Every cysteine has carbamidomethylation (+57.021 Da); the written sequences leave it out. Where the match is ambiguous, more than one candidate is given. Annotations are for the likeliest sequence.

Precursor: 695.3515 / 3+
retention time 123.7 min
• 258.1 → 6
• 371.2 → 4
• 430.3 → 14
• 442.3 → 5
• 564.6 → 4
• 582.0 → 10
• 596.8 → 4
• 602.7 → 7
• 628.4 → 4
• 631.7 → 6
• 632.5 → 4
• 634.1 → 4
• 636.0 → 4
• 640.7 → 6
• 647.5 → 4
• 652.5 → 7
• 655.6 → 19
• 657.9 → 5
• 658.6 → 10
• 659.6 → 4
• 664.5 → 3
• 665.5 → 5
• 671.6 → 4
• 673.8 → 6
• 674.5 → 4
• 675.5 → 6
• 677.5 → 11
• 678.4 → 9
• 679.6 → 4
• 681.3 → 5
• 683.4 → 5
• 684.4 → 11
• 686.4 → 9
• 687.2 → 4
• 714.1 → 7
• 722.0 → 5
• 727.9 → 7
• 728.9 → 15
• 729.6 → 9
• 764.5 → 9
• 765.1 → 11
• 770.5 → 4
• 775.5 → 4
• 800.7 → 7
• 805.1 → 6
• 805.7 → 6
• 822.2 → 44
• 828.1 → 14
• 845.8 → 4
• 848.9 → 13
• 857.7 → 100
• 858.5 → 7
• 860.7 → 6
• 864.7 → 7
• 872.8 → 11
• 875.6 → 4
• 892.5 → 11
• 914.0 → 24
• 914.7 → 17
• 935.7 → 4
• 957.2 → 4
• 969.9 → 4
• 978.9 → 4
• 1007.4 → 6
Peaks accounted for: 430.3 = y4; 658.6 = y6; 892.5 = y8; 582.0 = y10²⁺; 655.6 = y11²⁺; 728.9 = y12²⁺; 764.5 = y13²⁺; 822.2 = y14²⁺; 857.7 = y15²⁺; 914.0 = y16²⁺; 258.1 = b3; 371.2 = b4; 442.3 = b5; 628.4 = b7; 775.5 = b8; 596.8 = b11²⁺; 770.5 = b14²⁺; 828.1 = b15²⁺; 848.9 = y15-NH3²⁺ or y15-H2O²⁺; 659.6 = y6+i
Call: AGEIADAFFNRSFLDPSVK (prob. 99%)
Modifications: none; Calculated mass: 2083.0375 Da; Precursor error: -2.3 ppm; Share of listed intensity explained: 54%; Cleavages seen: 11 of 18; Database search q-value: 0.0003; From protein: 6-phospho-beta-glucosidase GmuD (gmuD, O05508); Residues: 242-260; Species: Bacillus subtilis; Precursor neutral mass: 2083.033 Da; Residues whose order the peaks leave open: A1-E3, N10-R11, S12-F13, P16-K19

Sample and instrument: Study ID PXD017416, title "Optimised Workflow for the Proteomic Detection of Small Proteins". The sample originates from Bacillus subtilis subsp. subtilis str. 168. Sample details: strain: 168 trp+; material: cells; extract: Lys-C digest; method: LTQ Orbitrap Elite, CID. Fragmentation used: CID. The fragment scans are low resolution (about ±0.5 m/z).